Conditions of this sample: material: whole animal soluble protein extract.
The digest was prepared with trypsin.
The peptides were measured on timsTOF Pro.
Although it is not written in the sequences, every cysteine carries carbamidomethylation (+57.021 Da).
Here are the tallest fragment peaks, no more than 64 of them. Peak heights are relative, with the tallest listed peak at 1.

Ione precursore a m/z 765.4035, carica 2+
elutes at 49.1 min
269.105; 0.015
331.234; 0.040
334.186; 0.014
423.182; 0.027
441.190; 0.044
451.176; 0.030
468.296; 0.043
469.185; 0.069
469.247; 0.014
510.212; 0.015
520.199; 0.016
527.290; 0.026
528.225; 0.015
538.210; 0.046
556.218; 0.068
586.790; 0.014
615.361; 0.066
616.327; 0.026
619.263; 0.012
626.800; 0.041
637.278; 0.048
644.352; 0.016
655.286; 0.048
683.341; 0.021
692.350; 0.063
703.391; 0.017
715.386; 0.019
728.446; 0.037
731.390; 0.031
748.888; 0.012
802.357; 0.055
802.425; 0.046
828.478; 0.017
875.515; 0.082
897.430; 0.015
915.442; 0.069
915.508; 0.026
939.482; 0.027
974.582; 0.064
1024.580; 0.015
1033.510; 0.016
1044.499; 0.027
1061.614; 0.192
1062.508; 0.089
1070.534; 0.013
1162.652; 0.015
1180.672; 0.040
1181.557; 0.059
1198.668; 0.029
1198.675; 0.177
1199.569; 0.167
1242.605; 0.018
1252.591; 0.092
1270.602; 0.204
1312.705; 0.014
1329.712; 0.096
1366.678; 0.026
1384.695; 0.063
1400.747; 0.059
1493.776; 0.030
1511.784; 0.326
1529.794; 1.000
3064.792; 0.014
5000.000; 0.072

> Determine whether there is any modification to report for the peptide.
Negative.

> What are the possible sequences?
EAMHSVFLFHAIK
Confidence: 99%

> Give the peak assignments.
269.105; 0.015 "int. MH"
331.234; 0.040 "y3"
334.186; 0.014 "?"
423.182; 0.027 "?"
441.190; 0.044 "a4"
451.176; 0.030 "b4-H2O"
468.296; 0.043 "y4"
469.185; 0.069 "b4"
469.247; 0.014 "?"
510.212; 0.015 "?"
520.199; 0.016 "?"
527.290; 0.026 "?"
528.225; 0.015 "a5"
538.210; 0.046 "b5-H2O"
556.218; 0.068 "b5"
586.790; 0.014 "?"
615.361; 0.066 "y5"
616.327; 0.026 "?"
619.263; 0.012 "?"
626.800; 0.041 "b11-H2O^2"
637.278; 0.048 "b6-H2O"
644.352; 0.016 "?"
655.286; 0.048 "b6"
683.341; 0.021 "b12-H2O^2"
692.350; 0.063 "b12^2"
703.391; 0.017 "?"
715.386; 0.019 "?"
728.446; 0.037 "y6"
731.390; 0.031 "?"
748.888; 0.012 "?"
802.357; 0.055 "b7"
802.425; 0.046 "?"
828.478; 0.017 "?"
875.515; 0.082 "y7"
897.430; 0.015 "b8-H2O"
915.442; 0.069 "b8"
915.508; 0.026 "?"
939.482; 0.027 "?"
974.582; 0.064 "y8"
1024.580; 0.015 "?"
1033.510; 0.016 "?"
1044.499; 0.027 "b9-H2O"
1061.614; 0.192 "y9"
1062.508; 0.089 "b9"
1070.534; 0.013 "?"
1162.652; 0.015 "?"
1180.672; 0.040 "y10-H2O"
1181.557; 0.059 "b10-H2O"
1198.668; 0.029 "?"
1198.675; 0.177 "y10"
1199.569; 0.167 "b10"
1242.605; 0.018 "a11"
1252.591; 0.092 "b11-H2O"
1270.602; 0.204 "b11"
1312.705; 0.014 "?"
1329.712; 0.096 "y11"
1366.678; 0.026 "?"
1384.695; 0.063 "?"
1400.747; 0.059 "y12"
1493.776; 0.030 "?"
1511.784; 0.326 "?"
1529.794; 1.000 "precursor"
3064.792; 0.014 "?"
5000.000; 0.072 "?"

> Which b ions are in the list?
b4, b5, b6, b7, b8, b9, b10, b11 and b12.

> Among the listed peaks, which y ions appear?
y3, y4, y5, y6, y7, y8, y9, y10, y11 and y12.